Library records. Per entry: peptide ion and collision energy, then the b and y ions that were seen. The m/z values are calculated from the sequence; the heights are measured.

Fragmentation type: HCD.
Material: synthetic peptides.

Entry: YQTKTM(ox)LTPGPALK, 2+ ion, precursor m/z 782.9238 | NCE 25
147.113 19 y1
260.197 16 y2
292.129 44 b2
342.208 9 y7++
393.177 21 b3
428.287 11 y4
485.308 6 y5
521.272 8 b4
582.361 100 y6
586.839 18 y11++
622.320 13 b5
637.363 72 y12++
653.329 10 b12++
683.409 28 y7
701.392 13 y13++
709.871 10 b13++
769.355 6 b6
796.493 15 y8
882.439 16 b7
943.528 18 y9
983.487 41 b8
1044.576 52 y10
1137.561 4 b10
1172.671 13 y11
1273.718 35 y12
1305.651 7 b12
1418.735 9 b13

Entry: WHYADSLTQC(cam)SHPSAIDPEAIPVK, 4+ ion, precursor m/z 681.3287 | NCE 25
147.113 7 y1
246.181 1 y2
324.146 15 b2
343.234 26 y3
377.229 100 y7++
380.656 2 b6++
434.742 13 y8++
437.198 4 b7++
456.318 5 y4
487.209 7 b3
487.722 12 b8++
527.355 14 y5
551.751 2 b9++
558.246 2 b4
583.626 3 y16+++
617.309 9 y17+++
618.845 2 y12++
673.273 7 b5
687.375 3 y13++
730.891 9 y14++
743.812 3 b12++
753.451 49 y7
760.305 21 b6
810.906 15 y15++
871.373 22 b15++
873.389 18 b7
874.935 14 y16++
925.459 26 y17++
927.915 16 b16++
974.437 4 b8
985.429 43 b17++
1098.476 4 b19++
1236.683 2 y12

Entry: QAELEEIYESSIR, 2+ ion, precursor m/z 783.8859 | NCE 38
175.119 89 y1
200.103 50 b2
288.203 14 y2
329.146 59 b3
375.235 15 y3
442.230 3 b4
462.267 67 y4
571.272 5 b5
591.310 32 y5
754.373 100 y6
867.457 63 y7
996.500 69 y8
1125.542 66 y9
1238.626 35 y10
1367.669 25 y11
1438.706 8 y12

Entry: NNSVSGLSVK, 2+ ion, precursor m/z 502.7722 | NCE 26
147.113 8 y1
229.093 50 b2
246.181 4 y2
295.679 1 y6++
316.125 13 b3
333.213 14 y3
388.729 1 y8++
415.194 1 b4
445.751 3 y9++
446.297 3 y4
503.319 19 y5
590.351 100 y6
689.419 50 y7
776.451 79 y8
890.494 4 y9

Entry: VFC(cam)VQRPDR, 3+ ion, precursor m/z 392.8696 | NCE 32
175.119 31 y1
247.144 3 b2
272.154 1 y4++
290.146 1 y2
336.183 4 y5++
385.717 15 y6++
387.199 14 y3
407.175 2 b3
465.732 86 y7++
539.267 100 y8++
671.358 1 y5

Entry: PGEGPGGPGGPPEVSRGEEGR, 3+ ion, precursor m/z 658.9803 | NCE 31
155.081 46 b2
175.119 21 y1
232.140 24 y2
284.124 38 b3
341.146 31 b4
361.183 10 y3
445.228 10 y8++
552.241 10 b7
606.802 23 y11++
635.313 21 y12++
663.823 10 y13++
712.350 100 y14++
740.861 38 y15++
769.371 47 y16++
817.898 90 y17++
846.408 71 y18++
872.400 13 b19++
910.930 21 y19++
939.440 37 y20++

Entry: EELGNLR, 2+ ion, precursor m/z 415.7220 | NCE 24
175.119 6 y1
230.137 1 y4++
259.092 12 b2
286.679 27 y5++
288.203 13 y2
351.201 1 y6++
372.177 1 b3
402.246 13 y3
459.267 100 y4
572.352 52 y5
701.394 3 y6

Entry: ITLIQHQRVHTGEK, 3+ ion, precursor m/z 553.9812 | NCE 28
147.113 4 y1
215.139 19 b2
328.223 3 b3
333.177 2 y3
413.730 1 y7++
434.225 3 y4
477.759 4 y8++
495.796 1 b8++
546.289 12 y9++
571.283 1 y5
610.318 21 y10++
666.860 40 y11++
670.352 1 y6
692.894 1 b12++
706.425 1 b6
723.402 100 y12++
757.415 6 b13++
773.926 90 y13++
954.512 1 y8
1091.570 1 y9

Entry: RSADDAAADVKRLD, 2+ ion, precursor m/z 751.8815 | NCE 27
315.178 5 b3
403.230 5 y3
430.204 81 b4
545.231 100 b5
628.821 47 b12++
630.393 92 y5
685.363 70 b13++
873.370 91 b9
958.532 71 y9
972.438 7 b10
1073.559 49 y10
1346.655 8 y13

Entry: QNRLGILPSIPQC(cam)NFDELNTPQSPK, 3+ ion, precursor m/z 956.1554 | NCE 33
147.113 8 y1
244.166 37 y2
285.161 4 b5++
329.182 2 y6++
331.198 34 y3
341.703 3 b6++
398.245 5 b7++
399.210 7 b3
446.772 4 b8++
459.256 4 y4
490.288 4 b9++
512.294 5 b4
556.309 100 y5
569.315 6 b5
657.357 25 y6
682.399 42 b6
771.400 27 y7
795.484 86 b7
884.484 22 y8
887.907 19 y15++
979.568 43 b9
991.991 2 b17++
1013.526 21 y9
1092.652 72 b10
1128.553 24 y10
1156.079 4 b20++
1204.605 4 b21++
1275.622 14 y11
1317.764 5 b12
1389.664 11 y12
1549.695 17 y13
1774.807 9 y15

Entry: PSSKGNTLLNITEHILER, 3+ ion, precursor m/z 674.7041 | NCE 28
175.119 15 y1
185.092 11 b2
272.124 6 b3
304.162 7 y2
334.198 19 y5++
393.211 14 b8++
398.719 8 y6++
400.219 14 b4
417.246 17 y3
449.243 19 y7++
449.753 24 b9++
457.241 3 b5
505.785 16 y8++
506.775 36 b10++
530.330 21 y4
562.807 21 y9++
563.317 22 b11++
571.283 6 b6
613.841 5 b12++
619.349 19 y10++
667.389 41 y5
672.331 7 b7
675.891 6 y11++
678.362 2 b13++
726.414 7 y12++
746.891 13 b14++
783.436 8 y13++
785.415 22 b8
796.431 34 y6
803.433 18 b15++
811.947 45 y14++
859.975 6 b16++
875.994 18 y15++
897.479 100 y7
898.499 49 b9
919.510 26 y16++
924.497 11 b17++
963.026 19 y17++
1010.563 18 y8
1012.542 22 b10
1124.606 33 y9
1125.626 23 b11
1237.690 11 y10
1355.717 2 b13